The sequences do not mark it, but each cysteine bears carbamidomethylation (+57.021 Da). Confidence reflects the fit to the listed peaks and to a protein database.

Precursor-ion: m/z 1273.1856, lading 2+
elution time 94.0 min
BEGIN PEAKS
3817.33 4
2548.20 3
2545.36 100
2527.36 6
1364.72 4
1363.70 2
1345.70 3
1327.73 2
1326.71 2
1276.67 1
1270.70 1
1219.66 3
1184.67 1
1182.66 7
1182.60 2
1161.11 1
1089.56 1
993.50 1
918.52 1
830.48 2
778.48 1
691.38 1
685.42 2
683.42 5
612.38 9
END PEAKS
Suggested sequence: LLSGFTADTSLLGSPPASFAPLVQR - 90%
Modifications: none; Theoretical neutral mass: 2544.3588 Da; Explained intensity: 83%; Order not shown by the fragments: L1-S10, P15-S18, P21-R25
Interpreted peaks:
y5	612.38
y6	683.42
y7	830.48
b10	993.50
y11	1182.66
b12	1219.66
b13	1276.67
y13	1326.71
y13 13C	1327.73
b14-H2O	1345.70
b14	1363.70
prec	2545.36

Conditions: The digesting enzyme was trypsin. Tandem mass spectra were obtained on timsTOF Pro.